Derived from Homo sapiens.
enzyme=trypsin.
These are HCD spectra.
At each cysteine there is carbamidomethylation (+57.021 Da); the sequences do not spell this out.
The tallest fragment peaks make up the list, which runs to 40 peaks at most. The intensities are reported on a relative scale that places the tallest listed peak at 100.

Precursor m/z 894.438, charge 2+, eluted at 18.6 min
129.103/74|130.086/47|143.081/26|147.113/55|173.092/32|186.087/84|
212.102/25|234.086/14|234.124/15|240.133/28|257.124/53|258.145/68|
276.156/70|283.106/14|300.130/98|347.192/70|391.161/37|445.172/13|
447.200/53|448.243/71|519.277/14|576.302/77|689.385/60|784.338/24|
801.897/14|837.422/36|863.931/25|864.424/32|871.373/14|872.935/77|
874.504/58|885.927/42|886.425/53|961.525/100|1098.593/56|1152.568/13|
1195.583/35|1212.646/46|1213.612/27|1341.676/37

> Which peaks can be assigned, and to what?
y1 147.113; y2 276.156; y3 347.192; y4 448.243; y5 519.277; y6 576.302; y7 689.385; y9 874.504; y10 961.525; y11 1098.593; y12 1212.646; y13 1341.676; y15++ 801.897; y16++ 837.422; b2 186.087; b3 300.130; b4 447.200; y1-H2O 129.103; y1-NH3 130.086; y2-H2O 258.145; b3-NH3 283.106; p-NH3++ 885.927; int AT 173.092; int NFE 391.161; p-NH3++ iso1 886.425

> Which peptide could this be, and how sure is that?
[Carbamyl]-AANFENHSGKLGATAEK (confidence 99%)

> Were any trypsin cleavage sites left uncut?
Yes, 1; the enzyme did not cut after K10.

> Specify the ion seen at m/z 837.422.
The peak at m/z 837.422 comes from y16++, that is, the last 16 residues (ANFENHSGKLGATAEK), charge 2+.

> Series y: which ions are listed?
y1, y2, y3, y4, y5, y6, y7, y9, y10, y11, y12, y13, y15 and y16.

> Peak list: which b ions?
b2, b3 and b4.